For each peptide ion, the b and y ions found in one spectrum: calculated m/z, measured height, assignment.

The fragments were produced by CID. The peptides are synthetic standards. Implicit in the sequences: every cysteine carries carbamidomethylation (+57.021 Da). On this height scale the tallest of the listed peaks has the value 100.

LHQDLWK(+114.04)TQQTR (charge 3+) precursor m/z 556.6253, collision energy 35
175.119; 4 [y1+]
190.108; 1 [b3++]
251.150; 31 [b2+]
266.646; 1 [y4++]
276.167; 10 [y2+]
317.169; 9 [y5++]
379.209; 8 [b3+]
397.203; 6 [b6++]
404.225; 19 [y3+]
438.238; 35 [y6++]
494.236; 21 [b4+]
518.272; 49 [b7++]
531.278; 20 [y7++]
532.284; 48 [y4+]
568.796; 4 [b8++]
587.820; 24 [y8++]
607.320; 29 [b5+]
633.331; 100 [y5+]
645.333; 7 [y9++]
696.855; 13 [b10++]
709.363; 42 [y10++]
747.378; 7 [b11++]
777.892; 11 [y11++]
793.399; 48 [b6+]
875.469; 14 [y6+]
1035.537; 3 [b7+]

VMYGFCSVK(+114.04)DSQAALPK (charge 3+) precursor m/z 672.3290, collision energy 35
231.116; 10 [b2+]
244.166; 9 [y2+]
357.250; 6 [y3+]
357.711; 1 [y7++]
394.180; 3 [b3+]
428.287; 2 [y4+]
499.324; 5 [y5+]
536.293; 16 [y9++]
585.828; 46 [y10++]
593.773; 3 [b9++]
598.269; 7 [b5+]
627.382; 4 [y6+]
629.344; 5 [y11++]
651.286; 7 [b10++]
709.359; 7 [y12++]
714.414; 6 [y7+]
758.300; 4 [b6+]
782.893; 9 [y13++]
794.350; 3 [b13++]
811.404; 19 [y14++]
829.441; 11 [y8+]
845.332; 3 [b7+]
886.411; 4 [b15++]
892.935; 100 [y15++]
934.937; 1 [b16++]
944.400; 7 [b8+]
958.456; 8 [y16++]
1071.579; 3 [y9+]

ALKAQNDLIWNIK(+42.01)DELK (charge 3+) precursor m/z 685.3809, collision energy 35
260.197; 7 [y2+]
313.223; 6 [b3+]
313.685; 2 [b6++]
371.198; 5 [b7++]
384.261; 1 [b4+]
389.239; 4 [y3+]
394.232; 5 [y6++]
427.740; 11 [b8++]
451.253; 9 [y7++]
484.282; 18 [b9++]
504.266; 27 [y4+]
512.319; 5 [b5+]
544.293; 100 [y8++]
577.322; 30 [b10++]
600.835; 22 [y9++]
626.362; 8 [b6+]
634.343; 31 [b11++]
657.377; 7 [y10++]
674.372; 81 [y5+]
714.890; 3 [y11++]
741.389; 7 [b7+]
771.912; 3 [y12++]
775.938; 23 [b13++]
787.456; 22 [y6+]
833.452; 13 [b14++]
835.941; 1 [y13++]
854.473; 35 [b8+]
871.460; 4 [y14++]
897.973; 17 [b15++]
901.499; 46 [y7+]
935.507; 4 [y15++]
954.515; 45 [b16++]
967.557; 53 [b9+]
1087.578; 59 [y8+]
1153.636; 6 [b10+]
1200.662; 6 [y9+]
1267.679; 2 [b11+]

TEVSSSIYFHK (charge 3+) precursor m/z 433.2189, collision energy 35
231.098; 23 [b2+]
297.655; 3 [y4++]
330.166; 2 [b3+]
354.197; 1 [y5++]
397.713; 1 [y6++]
417.198; 1 [b4+]
441.229; 2 [y7++]
484.745; 21 [y8++]
534.280; 100 [y9++]
576.272; 1 [b10++]
591.262; 3 [b6+]
594.303; 7 [y4+]
598.801; 14 [y10++]
881.452; 1 [y7+]

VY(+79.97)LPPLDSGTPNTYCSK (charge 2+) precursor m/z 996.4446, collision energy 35
343.105; 8 [b2+]
394.175; 3 [y3+]
456.189; 19 [b3+]
557.239; 3 [y4+]
557.745; 1 [y10++]
650.295; 2 [b5+]
658.286; 2 [y5+]
720.327; 1 [y13++]
763.379; 5 [b6+]
768.854; 100 [y14++]
772.329; 1 [y6+]
825.396; 32 [y15++]
869.382; 25 [y7+]
878.406; 10 [b7+]
946.910; 2 [y16++]
965.438; 8 [b8+]
970.430; 5 [y8+]
1022.459; 2 [b9+]
1027.451; 7 [y9+]
1114.483; 17 [y10+]
1123.507; 11 [b10+]
1229.510; 7 [y11+]
1334.603; 2 [b12+]
1435.651; 1 [b13+]
1439.647; 6 [y13+]
1536.700; 35 [y14+]
1598.714; 2 [b14+]
1649.784; 2 [y15+]

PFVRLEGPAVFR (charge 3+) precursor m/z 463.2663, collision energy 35
175.119; 2 [y1+]
245.128; 9 [b2+]
246.650; 1 [y4++]
250.653; 2 [b4++]
295.176; 12 [y5++]
307.195; 2 [b5++]
322.187; 5 [y2+]
323.687; 5 [y6++]
344.197; 1 [b3+]
371.716; 9 [b6++]
400.227; 6 [b7++]
421.256; 10 [y3+]
444.751; 24 [y8++]
448.753; 6 [b8++]
484.272; 5 [b9++]
492.293; 11 [y4+]
500.298; 1 [b4+]
522.801; 10 [y9++]
533.806; 6 [b10++]
572.335; 84 [y10++]
589.346; 8 [y5+]
607.340; 1 [b11++]
645.870; 82 [y11++]
646.367; 100 [y6+]
742.425; 6 [b6+]
799.446; 7 [b7+]

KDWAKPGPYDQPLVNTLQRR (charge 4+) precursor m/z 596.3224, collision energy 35
244.129; 1 [b2+]
500.307; 2 [y8++]
501.246; 3 [b4+]
522.269; 2 [b9++]
532.612; 1 [b14+++]
533.958; 9 [y13+++]
548.833; 9 [y9++]
552.965; 2 [y14+++]
570.626; 1 [b15+++]
572.363; 3 [y4+]
579.783; 6 [b10++]
585.316; 19 [y15+++]
604.309; 5 [b16+++]
612.862; 20 [y10++]
628.015; 10 [y16+++]
629.341; 3 [b5+]
643.812; 4 [b11++]
651.694; 9 [y17+++]
670.376; 9 [y11++]
713.720; 49 [y18+++]
736.724; 3 [b19+++]
748.880; 2 [b13++]
751.907; 100 [y12++]
783.415; 1 [b7+]
800.434; 8 [y13++]
828.944; 11 [y14++]
877.471; 84 [y15++]
941.518; 3 [y16++]

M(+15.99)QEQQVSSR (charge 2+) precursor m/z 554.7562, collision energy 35
175.119; 6 [y1+]
262.151; 28 [y2+]
276.101; 26 [b2+]
349.183; 86 [y3+]
352.688; 6 [y6++]
405.144; 26 [b3+]
448.251; 34 [y4+]
533.202; 26 [b4+]
576.310; 40 [y5+]
661.261; 12 [b5+]
704.369; 68 [y6+]
760.329; 32 [b6+]
833.411; 100 [y7+]
847.361; 12 [b7+]
934.393; 10 [b8+]

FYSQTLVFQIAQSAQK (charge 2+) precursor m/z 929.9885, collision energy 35
275.171; 2 [y2+]
311.139; 2 [b2+]
346.208; 6 [y3+]
398.171; 3 [b3+]
433.241; 26 [y4+]
526.230; 4 [b4+]
560.311; 1 [y10++]
561.299; 22 [y5+]
627.277; 5 [b5+]
632.336; 45 [y6+]
667.377; 2 [y12++]
731.407; 4 [y13++]
740.361; 15 [b6+]
745.420; 25 [y7+]
774.923; 13 [y14++]
839.430; 24 [b7+]
873.479; 35 [y8+]
986.498; 12 [b8+]
1020.547; 100 [y9+]
1114.557; 9 [b9+]
1119.616; 60 [y10+]
1227.641; 22 [b10+]
1232.700; 19 [y11+]
1298.678; 19 [b11+]
1333.747; 14 [y12+]
1426.737; 22 [b12+]
1461.806; 2 [y13+]
1513.769; 6 [b13+]
1548.838; 4 [y14+]
1584.806; 4 [b14+]
1712.864; 6 [b15+]

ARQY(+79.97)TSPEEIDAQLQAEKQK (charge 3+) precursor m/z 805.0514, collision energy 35
266.658; 1 [y4++]
275.171; 4 [y2+]
300.121; 1 [b4++]
350.644; 2 [b5++]
356.204; 8 [b3+]
403.266; 13 [y3+]
422.748; 6 [y7++]
442.687; 4 [b7++]
486.777; 9 [y8++]
507.208; 3 [b8++]
522.296; 16 [y9++]
532.309; 12 [y4+]
571.729; 17 [b9++]
579.809; 12 [y10++]
599.234; 11 [b4+]
603.346; 25 [y5+]
628.271; 9 [b10++]
636.351; 20 [y11++]
685.785; 21 [b11++]
700.281; 10 [b5+]
700.873; 15 [y12++]
721.303; 19 [b12++]
731.405; 25 [y6+]
765.394; 8 [y13++]
785.333; 8 [b13++]
787.313; 100 [b6+]
813.920; 2 [y14++]
841.875; 14 [b14++]
844.489; 31 [y7+]
857.436; 6 [y15++]
884.366; 6 [b7+]
905.904; 8 [b15++]
907.960; 3 [y16++]
941.423; 10 [b16++]
972.547; 21 [y8+]
1005.944; 11 [b17++]
1013.409; 25 [b8+]
1029.475; 3 [y17++]
1043.584; 20 [y9+]
1069.991; 5 [b18++]
1093.504; 6 [y18++]
1134.021; 18 [b19++]
1142.451; 36 [b9+]
1158.611; 34 [y10+]
1255.535; 18 [b10+]
1271.695; 7 [y11+]
1370.562; 18 [b11+]
1400.738; 4 [y12+]
1441.599; 8 [b12+]
1529.781; 2 [y13+]
1569.658; 6 [b13+]
1682.742; 4 [b14+]

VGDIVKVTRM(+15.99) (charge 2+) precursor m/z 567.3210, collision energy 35
166.053; 14 [y1+]
272.124; 41 [b3+]
322.154; 5 [y2+]
325.686; 14 [y5++]
375.221; 9 [y6++]
385.208; 41 [b4+]
423.202; 41 [y3+]
431.763; 32 [y7++]
484.277; 64 [b5+]
484.798; 91 [b9++]
489.276; 27 [y8++]
517.787; 45 [y9++]
522.270; 86 [y4+]
612.372; 9 [b6+]
650.365; 100 [y5+]
711.440; 27 [b7+]
749.434; 64 [y6+]
812.488; 9 [b8+]
968.589; 41 [b9+]